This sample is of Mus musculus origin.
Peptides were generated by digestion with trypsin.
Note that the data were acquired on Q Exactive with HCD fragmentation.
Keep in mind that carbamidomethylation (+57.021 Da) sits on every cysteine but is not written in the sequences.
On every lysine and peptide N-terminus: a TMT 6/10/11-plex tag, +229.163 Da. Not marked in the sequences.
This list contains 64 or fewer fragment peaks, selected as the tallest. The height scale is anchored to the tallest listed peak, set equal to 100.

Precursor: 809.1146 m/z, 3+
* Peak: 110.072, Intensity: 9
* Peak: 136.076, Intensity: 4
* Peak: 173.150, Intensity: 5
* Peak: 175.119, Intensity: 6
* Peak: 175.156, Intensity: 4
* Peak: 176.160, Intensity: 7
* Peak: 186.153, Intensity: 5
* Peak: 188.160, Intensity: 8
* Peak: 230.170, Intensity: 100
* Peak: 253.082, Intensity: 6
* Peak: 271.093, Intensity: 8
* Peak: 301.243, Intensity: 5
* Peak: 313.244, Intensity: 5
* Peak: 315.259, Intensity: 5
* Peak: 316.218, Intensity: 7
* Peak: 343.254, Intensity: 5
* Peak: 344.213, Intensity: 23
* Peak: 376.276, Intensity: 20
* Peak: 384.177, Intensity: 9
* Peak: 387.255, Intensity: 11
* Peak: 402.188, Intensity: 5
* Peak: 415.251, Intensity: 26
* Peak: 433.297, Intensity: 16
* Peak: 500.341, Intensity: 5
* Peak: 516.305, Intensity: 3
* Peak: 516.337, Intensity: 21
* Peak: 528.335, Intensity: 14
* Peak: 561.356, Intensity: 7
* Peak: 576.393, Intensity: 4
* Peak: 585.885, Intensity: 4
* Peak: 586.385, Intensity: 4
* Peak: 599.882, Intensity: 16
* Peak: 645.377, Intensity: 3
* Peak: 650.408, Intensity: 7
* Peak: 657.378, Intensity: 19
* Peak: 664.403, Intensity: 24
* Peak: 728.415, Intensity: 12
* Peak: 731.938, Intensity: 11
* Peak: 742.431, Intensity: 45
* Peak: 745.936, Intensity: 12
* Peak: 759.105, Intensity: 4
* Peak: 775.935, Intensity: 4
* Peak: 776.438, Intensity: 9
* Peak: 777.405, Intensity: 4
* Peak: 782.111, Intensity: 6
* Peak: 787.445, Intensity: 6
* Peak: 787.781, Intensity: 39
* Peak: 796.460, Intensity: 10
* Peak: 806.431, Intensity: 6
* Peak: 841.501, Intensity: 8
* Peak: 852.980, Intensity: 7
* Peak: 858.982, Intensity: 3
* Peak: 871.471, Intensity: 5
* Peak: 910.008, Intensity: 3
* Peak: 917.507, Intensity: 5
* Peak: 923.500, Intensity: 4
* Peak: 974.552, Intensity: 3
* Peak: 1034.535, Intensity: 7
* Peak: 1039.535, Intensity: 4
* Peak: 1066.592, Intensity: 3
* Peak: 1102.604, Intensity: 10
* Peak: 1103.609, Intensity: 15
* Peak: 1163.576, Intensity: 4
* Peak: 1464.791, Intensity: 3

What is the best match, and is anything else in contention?
  NAIEALKEYEPEM(+15.99)GK (98%)

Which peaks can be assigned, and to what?
376.276 is y1+ | 433.297 is y2+ | 806.431 is y5+ | 344.213 is b1+ | 415.251 is b2+ | 528.335 is b3+ | 657.378 is b4+ | 728.415 is b5+ | 841.501 is b6+ | 599.882 is b7++ | 664.403 is b8++ | 745.936 is b9++ | 858.982 is b11++ | 923.500 is b12++ | 516.337 is y3-CH4SO+ | 645.377 is y4-CH4SO+ | 742.431 is y5-CH4SO+ | 871.471 is y6-CH4SO+ | 1034.535 is y7-CH4SO+ | 1163.576 is y8-CH4SO+ | 316.218 is a1+ | 387.255 is a2+ | 500.341 is a3+ | 787.781 is parent-CH4SO+++ | 136.076 is immonium Y | 230.170 is cleaved tag

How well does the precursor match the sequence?
Error +1.7 ppm vs. calculated m/z 809.1132.